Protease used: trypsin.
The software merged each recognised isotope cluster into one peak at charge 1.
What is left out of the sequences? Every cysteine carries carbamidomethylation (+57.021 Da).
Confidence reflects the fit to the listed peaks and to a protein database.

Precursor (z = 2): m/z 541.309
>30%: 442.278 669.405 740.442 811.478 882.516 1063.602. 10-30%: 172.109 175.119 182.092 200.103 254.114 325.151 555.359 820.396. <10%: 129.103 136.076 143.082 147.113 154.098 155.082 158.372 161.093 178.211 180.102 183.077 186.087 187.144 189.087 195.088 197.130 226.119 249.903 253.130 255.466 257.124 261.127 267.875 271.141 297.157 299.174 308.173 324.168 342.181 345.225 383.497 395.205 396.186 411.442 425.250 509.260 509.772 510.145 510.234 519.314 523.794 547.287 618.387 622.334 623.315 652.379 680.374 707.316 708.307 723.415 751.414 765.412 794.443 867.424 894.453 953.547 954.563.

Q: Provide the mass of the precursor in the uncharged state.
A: Multiplying (m/z − 1.00728) by 2 gives a neutral mass of 1080.603 Da.

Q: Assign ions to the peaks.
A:
y1 +R	175.119
y3 +AV	345.225
y4 +P	442.278
y5 +I	555.359
y6 +N	669.405
y7 +A	740.442
y8 +A	811.478
y9 +A	882.516
y10 +A	953.547
b2 +QA	200.103
b3 +A	271.141
b4 +A	342.181
y4-NH3	425.250
y6-NH3	652.379
y7-NH3	723.415
b2-H2O	182.092
b2-NH3	183.077
b3-H2O	253.130
b3-NH3	254.114
b4-H2O	324.168
b4-NH3	325.151
b5-H2O	395.205
b5-NH3	396.186
b6-NH3	510.234
b7-H2O	622.334
b7-NH3	623.315
a2	172.109
internal-AA	143.082
internal-AN	186.087
internal-AAN	257.124
internal-ANI	299.174

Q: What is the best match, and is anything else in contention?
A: QAAAANIPAVR
Confidence: very strong

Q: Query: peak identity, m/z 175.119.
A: m/z 175.119 is labelled y1, which refers to the last residue (R), charge 1+.